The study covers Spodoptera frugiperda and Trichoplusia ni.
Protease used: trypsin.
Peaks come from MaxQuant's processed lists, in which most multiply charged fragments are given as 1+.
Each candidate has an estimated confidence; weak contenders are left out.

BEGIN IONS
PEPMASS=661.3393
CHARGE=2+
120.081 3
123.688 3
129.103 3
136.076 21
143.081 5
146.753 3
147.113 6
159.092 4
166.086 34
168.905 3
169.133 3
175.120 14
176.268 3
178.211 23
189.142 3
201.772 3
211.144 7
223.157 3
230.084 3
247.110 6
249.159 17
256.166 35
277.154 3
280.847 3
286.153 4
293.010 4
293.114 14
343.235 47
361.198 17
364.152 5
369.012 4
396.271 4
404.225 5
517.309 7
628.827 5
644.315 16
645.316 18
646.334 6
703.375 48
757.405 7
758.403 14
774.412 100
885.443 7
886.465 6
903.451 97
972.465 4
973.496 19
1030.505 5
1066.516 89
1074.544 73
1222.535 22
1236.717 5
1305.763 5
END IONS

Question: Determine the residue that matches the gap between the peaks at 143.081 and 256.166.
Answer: It works out to 113.085, which fits leucine or isoleucine (L/I) (residue mass 113.084).

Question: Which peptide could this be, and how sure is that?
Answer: AALYEAGELTQR, probability 99%

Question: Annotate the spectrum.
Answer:
136.076	Y immonium
143.081	b2
175.120	y1
249.159	int. LY-CO
256.166	b3
277.154	int. LY
286.153	y2-NH3
293.114	int. YE
364.152	int. YEA
404.225	y3
517.309	y4
703.375	y6
774.412	y7
885.443	y8-H2O
903.451	y8
1066.516	y9

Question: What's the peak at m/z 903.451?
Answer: The m/z 903.451 peak is y8, meaning the last 8 residues (EAGELTQR), charge 1+.

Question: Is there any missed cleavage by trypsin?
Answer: No missed cleavages.

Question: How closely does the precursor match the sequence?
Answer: Error in ppm: -2.5 (calculated m/z 661.3410).